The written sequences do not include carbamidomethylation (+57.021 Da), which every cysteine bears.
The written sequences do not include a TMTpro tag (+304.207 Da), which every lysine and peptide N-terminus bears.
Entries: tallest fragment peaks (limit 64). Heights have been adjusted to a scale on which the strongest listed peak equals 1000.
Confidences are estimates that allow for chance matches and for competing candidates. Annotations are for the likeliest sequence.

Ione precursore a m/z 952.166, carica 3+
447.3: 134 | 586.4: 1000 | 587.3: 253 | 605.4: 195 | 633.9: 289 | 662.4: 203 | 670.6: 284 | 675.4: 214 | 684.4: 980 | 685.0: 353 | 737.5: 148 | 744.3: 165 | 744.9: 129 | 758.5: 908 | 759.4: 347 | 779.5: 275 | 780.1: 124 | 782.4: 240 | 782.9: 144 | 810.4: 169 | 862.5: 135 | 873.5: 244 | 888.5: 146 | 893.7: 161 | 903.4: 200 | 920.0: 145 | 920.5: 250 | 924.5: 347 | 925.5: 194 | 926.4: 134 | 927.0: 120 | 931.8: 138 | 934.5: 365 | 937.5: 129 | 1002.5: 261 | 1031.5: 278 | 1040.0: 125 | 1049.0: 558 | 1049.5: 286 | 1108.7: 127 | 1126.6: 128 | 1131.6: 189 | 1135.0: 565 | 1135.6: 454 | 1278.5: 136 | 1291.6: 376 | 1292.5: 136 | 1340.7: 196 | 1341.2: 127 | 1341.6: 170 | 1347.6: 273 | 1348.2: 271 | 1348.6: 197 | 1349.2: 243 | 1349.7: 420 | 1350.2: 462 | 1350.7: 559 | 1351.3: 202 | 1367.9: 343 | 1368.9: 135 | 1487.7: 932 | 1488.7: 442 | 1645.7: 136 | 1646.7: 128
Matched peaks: 586.4 [y6], 758.5 [y8 +GD], 873.5 [y9 +D], 1002.5 [y10 +E], 1131.6 [y11 +E], 1291.6 [y12 +C], 1487.7 [y14 +PV], 744.3 [y14(2+)], 1645.7 [y16 +GT], 737.5 [b1 +K], 893.7 [b3 +GV], 447.3 [b3(2+)], 1108.7 [b5 +SQ], 605.4 [b6(2+) +T], 633.9 [b7(2+) +G], 1367.9 [b8 +T], 862.5 [b11(2+) +PVC], 927.0 [b12(2+) +E], 1049.0 [b14(2+) +ED], 1135.0 [b16(2+) +GD], 1340.7 [b21(2+)], 684.4 [b8(2+) or y7-NH3], 587.3 [y6 M+1], 759.4 [y8 M+1], 1292.5 [y12 M+1], 1368.9 [b8 M+1], 1488.7 [y14 M+1], 1646.7 [y16 M+1]
Putative peptide: KGVSQTGTPVCEEDGDAGLGIR
Match confidence: 99%
Formula: C107[13C]14H202N30[15N]4O42S
Theoretical neutral mass: 2853.4788 Da
Matched intensity: 53%
Bonds covered: 13 of 21
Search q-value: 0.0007
From protein: TP53-binding protein 1 (TP53BP1, Q12888)
Residues: 1365-1386

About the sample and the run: Material from Homo sapiens was analysed. Experimental condition: strain: Ramos; material: cells; extract: streptavidin enrichment of probe-labelled proteins (protein-directed ABPP); method: TMT multiplex, MS3, Orbitrap; multiplexed conditions: DMSO or competitors FWG-1A, FWG-1B, FWG-2A, FWG-2B (50 µM, 3 h) followed by alkyne probes FWG-3A, FWG-3B, FWG-4A, FWG-4B (10 µM, 1 h); fraction: 06. Cleaved with trypsin. Fragmentation used: CID. Fragment tolerance: 0.5 m/z.